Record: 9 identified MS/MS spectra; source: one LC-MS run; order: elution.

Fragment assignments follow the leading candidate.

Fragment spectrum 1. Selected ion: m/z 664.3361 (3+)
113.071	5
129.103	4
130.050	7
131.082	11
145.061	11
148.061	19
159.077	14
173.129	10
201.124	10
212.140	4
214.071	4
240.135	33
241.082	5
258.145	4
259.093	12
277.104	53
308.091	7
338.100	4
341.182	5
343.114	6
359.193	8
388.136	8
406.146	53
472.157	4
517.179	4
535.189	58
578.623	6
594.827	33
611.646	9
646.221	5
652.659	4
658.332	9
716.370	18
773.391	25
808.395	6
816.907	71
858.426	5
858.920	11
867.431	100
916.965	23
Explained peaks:
* 594.827 = y10++
* 716.370 = y13++
* 773.391 = y14++
* 816.907 = y15++
* 867.431 = y16++
* 578.623 = y16+++
* 916.965 = y17++
* 611.646 = y17+++
* 159.077 = b2
* 258.145 = b3
* 359.193 = b4
* 808.395 = y15-NH3++
* 858.426 = y16-H2O++
* 858.920 = y16-NH3++
* 240.135 = b3-H2O
* 341.182 = b4-H2O
* 131.082 = a2
* 658.332 = precursor-H2O+++
* 173.129 = int TV-CO
* 201.124 = int TV
Matches:
* GTVTSNGADSPRNRKEKSS (0.90)

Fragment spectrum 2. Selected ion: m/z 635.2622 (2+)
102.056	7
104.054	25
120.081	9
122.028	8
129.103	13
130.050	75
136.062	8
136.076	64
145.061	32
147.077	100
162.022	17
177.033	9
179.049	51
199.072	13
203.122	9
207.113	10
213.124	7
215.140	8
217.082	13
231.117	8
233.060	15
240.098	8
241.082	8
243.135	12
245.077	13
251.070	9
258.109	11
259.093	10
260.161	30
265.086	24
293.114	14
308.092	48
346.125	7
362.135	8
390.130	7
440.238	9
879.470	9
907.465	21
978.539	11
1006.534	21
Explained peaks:
* 147.077 = y1
* 260.161 = y2
* 245.077 = b2
* 130.050 = y1-NH3
* 243.135 = y2-NH3
* 390.130 = b3-H2O
* 102.056 = a1
* 217.082 = a2
* 240.098 = int EQ-H2O
* 241.082 = int EE-H2O
* 258.109 = int EQ
* 259.093 = int EE
* 293.114 = int YE
* 346.125 = int ESE
* 136.076 = Imm-Y
Matches:
* EDYESEEQLQ (0.90)

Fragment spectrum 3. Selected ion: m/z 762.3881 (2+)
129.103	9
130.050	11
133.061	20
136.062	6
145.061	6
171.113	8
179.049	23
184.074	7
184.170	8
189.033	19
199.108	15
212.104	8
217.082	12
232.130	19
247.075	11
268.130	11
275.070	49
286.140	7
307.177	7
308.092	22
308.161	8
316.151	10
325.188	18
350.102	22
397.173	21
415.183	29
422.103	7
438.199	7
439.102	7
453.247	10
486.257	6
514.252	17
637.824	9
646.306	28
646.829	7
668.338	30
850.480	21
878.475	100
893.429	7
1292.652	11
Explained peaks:
* 133.061 = y1
* 232.130 = y2
* 646.306 = y6
* 199.108 = b2
* 668.338 = b6
* 878.475 = b8
* 1292.652 = b12
* 646.829 = b12++
* 637.824 = b12-H2O++
* 171.113 = a2
* 850.480 = a8
* 268.130 = int PTS-H2O
* 286.140 = int PTS
* 316.151 = int SEV
* 415.183 = int PTSE
* 514.252 = int PTSEV
Matches:
* TPRPTDPIPTSEVN (0.90)

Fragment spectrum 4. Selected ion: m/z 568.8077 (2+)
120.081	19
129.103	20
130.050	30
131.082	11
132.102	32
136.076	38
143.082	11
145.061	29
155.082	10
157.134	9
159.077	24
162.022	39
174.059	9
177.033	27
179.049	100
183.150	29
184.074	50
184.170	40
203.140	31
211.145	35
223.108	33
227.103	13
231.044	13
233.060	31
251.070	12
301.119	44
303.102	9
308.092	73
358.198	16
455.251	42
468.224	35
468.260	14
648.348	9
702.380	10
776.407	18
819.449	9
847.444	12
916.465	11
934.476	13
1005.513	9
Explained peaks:
* 132.102 = y1
* 203.140 = y2
* 648.348 = b6
* 776.407 = b7
* 847.444 = b8
* 934.476 = b9
* 1005.513 = b10
* 916.465 = b9-H2O
* 223.108 = a2
* 819.449 = a8
* 136.076 = Imm-Y
Matches:
* SYGRALQASAL (0.99)

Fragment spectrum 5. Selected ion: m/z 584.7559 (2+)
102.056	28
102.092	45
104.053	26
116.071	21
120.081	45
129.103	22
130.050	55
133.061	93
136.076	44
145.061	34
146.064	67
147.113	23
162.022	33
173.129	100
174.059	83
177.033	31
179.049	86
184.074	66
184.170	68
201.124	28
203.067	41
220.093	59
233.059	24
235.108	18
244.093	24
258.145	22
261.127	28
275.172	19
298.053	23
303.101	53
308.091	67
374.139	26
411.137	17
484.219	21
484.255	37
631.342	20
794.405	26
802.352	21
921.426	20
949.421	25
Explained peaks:
* 133.061 = y1
* 220.093 = y2
* 174.059 = b1
* 802.352 = b7
* 949.421 = b8
* 203.067 = y2-NH3
* 146.064 = a1
* 921.426 = a8
* 104.053 = Imm-M
* 120.081 = Imm-F
Matches:
* [Acetyl]-MDQARSAFSN (0.90)

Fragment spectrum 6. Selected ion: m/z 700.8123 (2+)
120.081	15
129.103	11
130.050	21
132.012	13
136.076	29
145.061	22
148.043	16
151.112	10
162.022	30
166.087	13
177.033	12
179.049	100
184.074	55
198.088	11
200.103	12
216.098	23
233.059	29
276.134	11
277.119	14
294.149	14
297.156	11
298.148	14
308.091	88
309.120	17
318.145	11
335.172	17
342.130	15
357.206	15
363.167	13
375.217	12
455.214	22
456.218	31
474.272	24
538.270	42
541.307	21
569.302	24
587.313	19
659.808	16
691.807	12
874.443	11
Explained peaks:
* 294.149 = y2
* 538.270 = y4
* 216.098 = b2
* 129.103 = y1-H2O
* 277.119 = y2-NH3
* 474.272 = y4-CH4SO
* 198.088 = b2-H2O
* 691.807 = precursor-H2O++
* 120.081 = Imm-F
Matches:
* QSQENFEPFM[Oxidation]K (0.90)

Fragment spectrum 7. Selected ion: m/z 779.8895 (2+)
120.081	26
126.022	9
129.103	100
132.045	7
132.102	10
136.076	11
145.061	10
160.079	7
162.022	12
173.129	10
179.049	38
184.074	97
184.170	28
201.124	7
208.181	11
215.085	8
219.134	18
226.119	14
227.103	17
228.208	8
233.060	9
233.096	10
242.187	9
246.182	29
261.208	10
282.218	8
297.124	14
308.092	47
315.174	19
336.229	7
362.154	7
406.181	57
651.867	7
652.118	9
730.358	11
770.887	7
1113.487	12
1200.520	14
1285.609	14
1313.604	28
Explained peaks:
* 246.182 = y2
* 1113.487 = b9
* 1200.520 = b10
* 1313.604 = b11
* 1285.609 = a11
* 770.887 = precursor-H2O++
* 120.081 = Imm-F
* 136.076 = Imm-Y
Matches:
* DSYDRSFLESLKV (0.90)

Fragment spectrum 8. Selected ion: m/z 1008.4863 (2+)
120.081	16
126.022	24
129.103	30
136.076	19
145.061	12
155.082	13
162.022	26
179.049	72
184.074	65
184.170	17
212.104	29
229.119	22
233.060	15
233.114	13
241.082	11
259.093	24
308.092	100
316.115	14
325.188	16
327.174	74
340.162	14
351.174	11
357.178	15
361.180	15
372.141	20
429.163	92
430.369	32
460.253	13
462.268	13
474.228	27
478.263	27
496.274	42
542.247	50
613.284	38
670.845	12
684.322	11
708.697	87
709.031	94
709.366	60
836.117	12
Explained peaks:
* 372.141 = b3
* 429.163 = b4
* 542.247 = b5
* 613.284 = b6
* 684.322 = b7
* 229.119 = y2-H2O
* 357.178 = y3-H2O
Matches:
* [Acetyl]-AEEGIAAGGVMDVNTALQEV (0.90)

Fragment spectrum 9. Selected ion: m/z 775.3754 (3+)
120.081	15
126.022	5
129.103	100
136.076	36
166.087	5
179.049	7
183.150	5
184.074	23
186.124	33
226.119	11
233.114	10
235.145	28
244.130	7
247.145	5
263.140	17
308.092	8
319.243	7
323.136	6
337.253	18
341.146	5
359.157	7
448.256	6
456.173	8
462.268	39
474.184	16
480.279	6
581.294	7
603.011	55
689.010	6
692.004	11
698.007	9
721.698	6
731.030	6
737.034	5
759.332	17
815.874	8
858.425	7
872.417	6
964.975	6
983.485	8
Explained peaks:
* 233.114 = y2
* 581.294 = y5
* 983.485 = y16++
* 737.034 = y18+++
* 359.157 = b3
* 474.184 = b4
* 759.332 = b12++
* 815.874 = b13++
* 872.417 = b14++
* 964.975 = b16++
* 341.146 = b3-H2O
* 456.173 = b4-H2O
* 448.256 = int GKYV
* 462.268 = int LGKY
* 120.081 = Imm-F
* 136.076 = Imm-Y
Matches:
* DDKDYFLFRDSDILGKYVD (0.90)

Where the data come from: The sample was obtained from Mus musculus. Conditions of this sample: material: liver; strain: C57BL/KS; genotype: Lepr db/+; health: lean control; time: age 15 weeks. No protease was added before measurement. Fragmentation: HCD.